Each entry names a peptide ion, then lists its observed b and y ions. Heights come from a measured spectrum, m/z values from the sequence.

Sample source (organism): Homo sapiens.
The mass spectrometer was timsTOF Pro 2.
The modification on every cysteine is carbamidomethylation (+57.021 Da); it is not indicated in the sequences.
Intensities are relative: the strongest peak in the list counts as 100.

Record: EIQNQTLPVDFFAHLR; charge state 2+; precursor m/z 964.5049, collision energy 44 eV
1) 485.235/100.0% b4
2) 613.294/61.7% b5
3) 643.367/73.3% y5
4) 1101.584/12.5% y9
5) 1214.668/60.0% y10
6) 1443.774/24.2% y12

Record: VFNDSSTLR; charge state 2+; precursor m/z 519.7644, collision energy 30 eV
1) 247.144/21.7% b2
2) 361.187/56.5% b3
3) 476.214/29.9% b4
4) 563.315/50.4% y5
5) 678.342/24.2% y6
6) 792.385/100.0% y7

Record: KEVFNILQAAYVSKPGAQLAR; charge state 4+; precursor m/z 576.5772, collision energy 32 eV
1) 487.299/50.5% y4
2) 504.282/13.6% b4
3) 558.336/35.0% y5
4) 618.325/54.3% b5
5) 630.857/67.5% y12(2+)
6) 666.375/100.0% y13(2+)
7) 712.410/77.2% y7
8) 730.404/52.9% y14(2+)
9) 731.409/5.3% b6
10) 732.398/69.9% b13(2+)
11) 840.505/46.1% y8
12) 844.493/33.0% b7
13) 927.537/53.9% y9
14) 972.551/43.2% b8
15) 1114.625/11.7% b10

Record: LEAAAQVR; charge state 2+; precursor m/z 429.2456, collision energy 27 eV
1) 243.134/15.5% b2
2) 314.171/13.2% b3
3) 385.208/14.4% b4
4) 402.246/16.8% y3
5) 473.283/23.4% y4
6) 544.320/28.1% y5
7) 615.357/100.0% y6
8) 744.400/27.3% y7